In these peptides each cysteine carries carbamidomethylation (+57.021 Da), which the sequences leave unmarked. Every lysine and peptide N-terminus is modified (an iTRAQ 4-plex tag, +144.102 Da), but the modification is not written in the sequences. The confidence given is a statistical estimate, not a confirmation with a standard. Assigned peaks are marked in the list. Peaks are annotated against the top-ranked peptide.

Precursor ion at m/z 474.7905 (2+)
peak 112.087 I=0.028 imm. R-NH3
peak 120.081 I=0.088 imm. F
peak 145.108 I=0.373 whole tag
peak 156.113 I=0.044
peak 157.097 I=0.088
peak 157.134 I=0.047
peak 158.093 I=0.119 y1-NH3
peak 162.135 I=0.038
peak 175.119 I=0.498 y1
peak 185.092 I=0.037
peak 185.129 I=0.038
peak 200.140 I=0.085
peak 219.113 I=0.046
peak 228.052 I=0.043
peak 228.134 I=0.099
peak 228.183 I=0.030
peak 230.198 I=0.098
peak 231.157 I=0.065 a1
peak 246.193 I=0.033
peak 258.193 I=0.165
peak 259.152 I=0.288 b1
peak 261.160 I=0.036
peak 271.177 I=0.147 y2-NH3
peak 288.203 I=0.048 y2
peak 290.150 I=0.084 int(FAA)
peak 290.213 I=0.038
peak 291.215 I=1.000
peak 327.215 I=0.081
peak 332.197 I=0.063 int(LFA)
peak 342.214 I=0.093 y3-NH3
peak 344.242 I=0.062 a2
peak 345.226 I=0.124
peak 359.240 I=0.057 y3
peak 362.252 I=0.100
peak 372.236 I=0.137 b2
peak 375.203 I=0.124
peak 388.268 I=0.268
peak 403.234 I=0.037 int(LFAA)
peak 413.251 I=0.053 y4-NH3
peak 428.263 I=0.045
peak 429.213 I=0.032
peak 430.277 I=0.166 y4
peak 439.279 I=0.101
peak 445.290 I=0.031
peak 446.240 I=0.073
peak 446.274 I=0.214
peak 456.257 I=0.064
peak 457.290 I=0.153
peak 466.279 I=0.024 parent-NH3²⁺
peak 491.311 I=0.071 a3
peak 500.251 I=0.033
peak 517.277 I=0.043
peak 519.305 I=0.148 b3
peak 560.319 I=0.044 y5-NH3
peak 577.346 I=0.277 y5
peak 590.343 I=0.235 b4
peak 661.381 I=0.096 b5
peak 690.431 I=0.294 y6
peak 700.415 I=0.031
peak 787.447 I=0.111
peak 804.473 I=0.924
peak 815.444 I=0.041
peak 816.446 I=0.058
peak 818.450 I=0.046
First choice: NLFAALR (confidence 0.99)
Calculated mass: 947.5674 Da
Share of listed intensity explained: 44%
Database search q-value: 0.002
Protein's organism: Mus musculus
Order taken from the database: none

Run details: Organism(s): Mus musculus. The sample: material: sperm; itraq mix: Cmtm4 knockout and wild type. The peptides result from digestion with trypsin. Analysis was carried out on Q Exactive.